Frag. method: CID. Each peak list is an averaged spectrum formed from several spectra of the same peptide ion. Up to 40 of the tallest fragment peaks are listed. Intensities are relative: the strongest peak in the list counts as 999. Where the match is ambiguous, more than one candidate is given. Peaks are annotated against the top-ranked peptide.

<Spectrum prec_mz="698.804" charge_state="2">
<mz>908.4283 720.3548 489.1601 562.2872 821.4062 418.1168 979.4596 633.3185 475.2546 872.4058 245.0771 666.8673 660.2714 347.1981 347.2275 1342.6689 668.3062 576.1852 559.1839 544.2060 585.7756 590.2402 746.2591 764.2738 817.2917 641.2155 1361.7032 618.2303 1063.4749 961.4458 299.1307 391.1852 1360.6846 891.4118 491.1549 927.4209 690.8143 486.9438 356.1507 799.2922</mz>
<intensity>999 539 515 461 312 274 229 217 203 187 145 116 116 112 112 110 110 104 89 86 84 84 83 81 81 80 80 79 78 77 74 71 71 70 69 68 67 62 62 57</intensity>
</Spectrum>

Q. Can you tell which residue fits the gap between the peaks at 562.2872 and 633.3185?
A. The gap comes to 71.0313. The residue that fits is alanine (A), residue mass 71.0371.

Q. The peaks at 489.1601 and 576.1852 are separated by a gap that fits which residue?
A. The gap is 87.0251, which matches serine (S), residue mass 87.0320.

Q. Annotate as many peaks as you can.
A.
* 245.08 = internal-DE
* 347.20 = y3
* 418.12 = b3
* 475.25 = y5
* 489.16 = b4
* 562.29 = y6
* 576.19 = b5
* 633.32 = y7
* 720.35 = y8
* 746.26 = b7-H2O
* 764.27 = b7
* 817.29 = b8-H2O
* 821.41 = y9
* 891.41 = y10-NH3
* 908.43 = y10
* 961.45 = y11-H2O
* 979.46 = y11

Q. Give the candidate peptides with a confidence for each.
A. [Acetyl]-MDEASTSASGAATR
Conf.: near certain
Other contenders: none close

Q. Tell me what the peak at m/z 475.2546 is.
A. Ion: y5. m/z: 475.2546. Corresponds to the last 5 residues (GAATR), charge 1+.

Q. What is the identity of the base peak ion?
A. The signal at m/z 908.4283 corresponds to y10, namely the last 10 residues (STSASGAATR), charge 1+.

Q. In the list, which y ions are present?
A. y3, y5, y6, y7, y8, y9, y10 and y11.

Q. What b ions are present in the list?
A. b3, b4, b5 and b7.